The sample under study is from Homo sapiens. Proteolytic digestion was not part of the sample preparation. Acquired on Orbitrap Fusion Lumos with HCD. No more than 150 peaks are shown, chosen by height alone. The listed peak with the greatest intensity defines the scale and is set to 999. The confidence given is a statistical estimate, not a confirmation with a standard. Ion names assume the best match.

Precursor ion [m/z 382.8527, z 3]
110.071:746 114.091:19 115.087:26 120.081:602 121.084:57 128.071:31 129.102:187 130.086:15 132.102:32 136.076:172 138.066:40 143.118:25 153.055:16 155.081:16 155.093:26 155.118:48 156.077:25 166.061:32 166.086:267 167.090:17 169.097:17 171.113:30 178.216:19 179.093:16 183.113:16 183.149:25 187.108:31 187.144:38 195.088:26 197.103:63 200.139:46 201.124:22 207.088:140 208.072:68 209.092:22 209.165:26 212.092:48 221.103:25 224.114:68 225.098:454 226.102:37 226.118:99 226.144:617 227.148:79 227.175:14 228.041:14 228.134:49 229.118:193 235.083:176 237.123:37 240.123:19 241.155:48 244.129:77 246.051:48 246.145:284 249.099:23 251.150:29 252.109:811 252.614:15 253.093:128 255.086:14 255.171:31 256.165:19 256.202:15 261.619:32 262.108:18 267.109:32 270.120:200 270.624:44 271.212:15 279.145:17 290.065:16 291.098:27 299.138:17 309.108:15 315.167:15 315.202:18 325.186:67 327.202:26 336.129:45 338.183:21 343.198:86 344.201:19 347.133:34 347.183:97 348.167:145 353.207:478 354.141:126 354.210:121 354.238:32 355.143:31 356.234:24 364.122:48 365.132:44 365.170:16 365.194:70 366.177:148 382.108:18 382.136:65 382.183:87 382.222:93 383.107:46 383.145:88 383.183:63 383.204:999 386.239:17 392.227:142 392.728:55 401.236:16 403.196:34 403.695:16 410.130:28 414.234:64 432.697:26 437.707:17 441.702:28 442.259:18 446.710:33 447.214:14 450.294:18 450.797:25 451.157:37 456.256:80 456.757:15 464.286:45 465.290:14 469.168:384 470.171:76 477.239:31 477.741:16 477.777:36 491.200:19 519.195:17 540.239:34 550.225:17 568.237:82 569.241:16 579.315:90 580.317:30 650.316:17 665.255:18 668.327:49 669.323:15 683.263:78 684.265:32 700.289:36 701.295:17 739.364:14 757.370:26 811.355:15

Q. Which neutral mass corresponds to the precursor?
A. It is 1145.536 Da, since (m/z − 1.00728) × 3 gives that value.

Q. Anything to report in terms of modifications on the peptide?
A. Nope.

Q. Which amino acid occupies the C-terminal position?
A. Phenylalanine [F].

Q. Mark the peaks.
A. 110.071 imm. H; 120.081 imm. F; 121.084 imm. F isotope; 166.086 y1; 167.090 y1 isotope; 197.103 a2; 207.088 b2-H2O; 225.098 b2; 226.102 b2 isotope; 237.123 y2; 336.129 b3-H2O; 343.198 internal-VDK; 344.201 internal-VDK isotope; 354.141 b3; 355.143 b3 isotope; 364.122 internal-HED-H2O; 382.136 internal-HED; 414.234 internal-DKVA; 446.710 b8-H2O 2+; 447.214 b8-H2O 2+ isotope; 451.157 b4-H2O; 464.286 y4; 465.290 y4 isotope; 469.168 b4; 470.171 b4 isotope; 540.239 a5; 550.225 b5-H2O; 568.237 b5; 569.241 b5 isotope; 579.315 y5; 580.317 y5 isotope; 665.255 b6-H2O; 683.263 b6; 684.265 b6 isotope; 811.355 b7

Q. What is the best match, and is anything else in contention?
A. SHEDVDKVAF (firm, 99%)

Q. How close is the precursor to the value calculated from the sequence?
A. Referenced to the computed m/z of 382.8524, the error is +0.8 ppm.

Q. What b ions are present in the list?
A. b2, b3, b4, b5, b6 and b7.

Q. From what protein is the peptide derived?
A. Aldehyde dehydrogenase, mitochondrial (ALDH2, P05091), residues 251 to 260.

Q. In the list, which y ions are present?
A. y1, y2, y4 and y5.